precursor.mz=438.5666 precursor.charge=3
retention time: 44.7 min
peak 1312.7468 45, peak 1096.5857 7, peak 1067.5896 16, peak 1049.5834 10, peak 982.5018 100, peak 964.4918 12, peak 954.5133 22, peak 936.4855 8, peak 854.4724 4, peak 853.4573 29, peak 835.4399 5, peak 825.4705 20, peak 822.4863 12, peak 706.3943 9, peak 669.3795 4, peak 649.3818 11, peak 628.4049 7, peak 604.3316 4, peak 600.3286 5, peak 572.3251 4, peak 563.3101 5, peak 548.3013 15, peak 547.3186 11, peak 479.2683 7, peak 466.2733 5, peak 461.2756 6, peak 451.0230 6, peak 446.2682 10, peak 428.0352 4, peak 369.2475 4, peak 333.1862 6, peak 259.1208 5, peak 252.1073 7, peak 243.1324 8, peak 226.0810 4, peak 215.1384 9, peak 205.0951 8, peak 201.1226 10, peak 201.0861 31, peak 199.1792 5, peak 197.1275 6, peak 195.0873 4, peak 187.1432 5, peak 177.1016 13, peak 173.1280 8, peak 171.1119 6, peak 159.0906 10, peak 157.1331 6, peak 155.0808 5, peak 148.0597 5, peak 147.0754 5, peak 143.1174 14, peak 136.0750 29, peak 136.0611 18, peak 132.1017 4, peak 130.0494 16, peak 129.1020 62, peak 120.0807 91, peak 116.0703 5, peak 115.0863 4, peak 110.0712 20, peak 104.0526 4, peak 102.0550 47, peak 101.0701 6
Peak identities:
600.3286	y11^2
252.1073	b3
479.2683	b5
649.3818	b7
706.3943	b8
853.4573	b9
982.5018	b10
548.3013	b11^2
201.0861	y2-H2O
835.4399	b9-H2O
964.4918	b10-H2O
825.4705	a9
954.5133	a10
102.0550	imm(E)
110.0712	imm(H)
120.0807	imm(F)
Rank 1: GGHKVGLGFELEA
Probability correct: 0.99
Lower-ranked matches: nothing close
Modified residues: none
Chemical formula: C59H92N16O18
Calculated mass: 1312.6776 Da
Share of listed intensity explained: 48%
Backbone bonds with an ion: 8 of 12
Source protein: Non-selective voltage-gated ion channel VDAC3 (Vdac3, Q60931)
Neutral mass: 1312.678 Da

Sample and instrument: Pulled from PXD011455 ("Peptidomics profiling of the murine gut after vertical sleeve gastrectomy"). The sample material stems from Mus musculus. Recorded for this sample: extract: 80% acetonitrile supernatant, HLB solid phase extraction, reduced and alkylated peptides. These peptides were analyzed without prior protease digestion. For these measurements the instrument was Q Exactive.